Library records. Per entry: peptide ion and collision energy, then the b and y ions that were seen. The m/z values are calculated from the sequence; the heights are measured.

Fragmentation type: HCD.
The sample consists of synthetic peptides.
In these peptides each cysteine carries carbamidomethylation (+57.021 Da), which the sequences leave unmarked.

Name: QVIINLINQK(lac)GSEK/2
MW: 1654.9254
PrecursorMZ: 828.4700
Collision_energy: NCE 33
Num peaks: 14
147.113 34 y1
228.134 100 b2
341.218 78 b3
420.209 23 y4
454.302 13 b4
568.345 10 b5
620.325 44 y5
748.384 17 y6
862.427 63 y7
975.511 62 y8
1088.595 31 y9
1202.638 65 y10
1315.722 39 y11
1428.806 21 y12

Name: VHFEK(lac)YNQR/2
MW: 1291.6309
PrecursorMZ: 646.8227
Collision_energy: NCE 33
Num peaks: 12
175.119 10 y1
237.135 62 b2
303.178 3 y2
384.203 13 b3
417.220 4 y3
513.246 3 b4
580.284 9 y4
597.289 36 y8++
780.400 16 y5
909.442 36 y6
1056.511 100 y7
1193.570 2 y8

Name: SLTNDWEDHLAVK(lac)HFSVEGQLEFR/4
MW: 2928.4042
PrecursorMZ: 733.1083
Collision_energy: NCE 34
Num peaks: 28
175.119 25 y1
201.123 58 b2
322.187 38 y2
451.230 16 y3
564.314 10 y4
657.015 5 y16+++
674.836 14 y11++
692.373 5 y5
749.394 46 y6
774.894 9 y12++
800.397 12 y19+++
824.428 6 y13++
838.740 8 y20+++
859.947 15 y14++
876.754 12 y21+++
878.437 43 y7
910.437 34 y22+++
916.489 10 y15++
977.505 37 y8
985.018 19 y16++
1042.532 15 y17++
1064.537 100 y9
1107.053 15 y18++
1211.605 66 y10
1257.606 13 y20++
1348.664 29 y11
1381.638 17 b12
1548.781 7 y12